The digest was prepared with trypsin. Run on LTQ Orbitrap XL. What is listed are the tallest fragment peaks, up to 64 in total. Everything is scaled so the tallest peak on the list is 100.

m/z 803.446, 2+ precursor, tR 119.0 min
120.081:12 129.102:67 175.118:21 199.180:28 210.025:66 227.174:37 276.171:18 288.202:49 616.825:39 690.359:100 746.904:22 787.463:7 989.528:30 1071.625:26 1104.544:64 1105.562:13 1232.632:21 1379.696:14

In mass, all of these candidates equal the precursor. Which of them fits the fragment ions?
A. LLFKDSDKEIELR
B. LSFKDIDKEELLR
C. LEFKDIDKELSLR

Option: A; peptide: LLFKDSDKEIELR.

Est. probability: 0.99
Labelled peaks: 120.081 is imm(F), 175.118 is y1+, 199.180 is a2+, 227.174 is b2+, 276.171 is int. FK, 288.202 is y2+, 616.825 is y10++, 690.359 is y11++, 746.904 is y12++, 787.463 is y6+, 989.528 is y8+, 1104.544 is y9+, 1232.632 is y10+, 1379.696 is y11+